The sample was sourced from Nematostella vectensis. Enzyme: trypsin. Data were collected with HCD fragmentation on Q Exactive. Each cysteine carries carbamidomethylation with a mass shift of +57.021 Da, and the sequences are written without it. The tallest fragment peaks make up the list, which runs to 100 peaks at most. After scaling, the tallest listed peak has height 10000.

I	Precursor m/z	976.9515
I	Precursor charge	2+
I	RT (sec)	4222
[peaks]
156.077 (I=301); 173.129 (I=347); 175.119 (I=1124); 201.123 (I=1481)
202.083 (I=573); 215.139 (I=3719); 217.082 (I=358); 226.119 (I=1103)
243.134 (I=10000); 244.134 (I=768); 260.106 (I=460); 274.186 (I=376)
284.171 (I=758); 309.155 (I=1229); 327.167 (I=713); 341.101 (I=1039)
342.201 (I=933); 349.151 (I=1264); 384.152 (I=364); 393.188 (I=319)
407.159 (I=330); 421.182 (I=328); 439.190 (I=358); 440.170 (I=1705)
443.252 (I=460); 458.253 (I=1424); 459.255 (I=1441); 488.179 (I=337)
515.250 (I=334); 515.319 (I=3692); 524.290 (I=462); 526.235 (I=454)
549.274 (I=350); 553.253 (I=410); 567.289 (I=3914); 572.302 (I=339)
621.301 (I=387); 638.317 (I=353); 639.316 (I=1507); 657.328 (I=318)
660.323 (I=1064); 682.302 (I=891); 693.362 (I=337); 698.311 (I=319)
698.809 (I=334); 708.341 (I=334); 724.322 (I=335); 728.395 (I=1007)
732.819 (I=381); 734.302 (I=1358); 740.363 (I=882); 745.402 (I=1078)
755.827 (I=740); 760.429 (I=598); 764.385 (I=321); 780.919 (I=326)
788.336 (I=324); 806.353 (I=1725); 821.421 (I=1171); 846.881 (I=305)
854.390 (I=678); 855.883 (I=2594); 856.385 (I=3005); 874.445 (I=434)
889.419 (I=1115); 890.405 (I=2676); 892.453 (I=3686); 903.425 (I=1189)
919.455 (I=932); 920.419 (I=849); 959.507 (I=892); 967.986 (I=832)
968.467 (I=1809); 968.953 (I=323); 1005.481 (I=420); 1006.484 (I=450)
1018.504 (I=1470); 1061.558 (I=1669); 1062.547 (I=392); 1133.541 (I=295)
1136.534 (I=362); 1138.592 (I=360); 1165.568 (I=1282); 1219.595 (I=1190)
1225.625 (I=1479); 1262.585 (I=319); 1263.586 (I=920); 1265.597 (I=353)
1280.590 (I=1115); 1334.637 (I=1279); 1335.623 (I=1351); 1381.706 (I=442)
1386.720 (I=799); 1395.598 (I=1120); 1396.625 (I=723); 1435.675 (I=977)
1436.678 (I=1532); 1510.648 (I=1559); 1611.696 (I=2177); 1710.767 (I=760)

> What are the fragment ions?
| m/z | ion |
|---|---|
| 215.14 | a2 |
| 243.13 | b2 |
| 342.20 | b3 |
| 407.16 | y3 |
| 443.25 | b4 |
| 488.18 | internal-PTEC |
| 698.31 | y11^2 |
| 698.81 | y11^2 M+1 |
| 734.30 | y6 |
| 755.83 | y12^2 |
| 788.34 | b7 |
| 806.35 | y13^2 |
| 846.88 | y14-18^2 |
| 855.88 | y14^2 |
| 856.39 | y14^2 M+1 |
| 890.41 | y7 |
| 903.43 | b15^2 |
| 920.42 | y15^2 |
| 1018.50 | y8 |
| 1165.57 | y9 |
| 1219.60 | b10 |
| 1262.59 | y10-18 |
| 1280.59 | y10 |
| 1510.65 | y12 |
| 1611.70 | y13 |
| 1710.77 | y14 |

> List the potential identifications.
LEVTDDDFKRPTECVE
Confidence: firm

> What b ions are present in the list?
b2, b3, b4, b7, b10 and b15.

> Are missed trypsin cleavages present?
1 found, after K9.

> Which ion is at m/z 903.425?
The annotation at m/z 903.425 is b15^2, which stands for the first 15 residues (LEVTDDDFKRPTECV), charge 2+.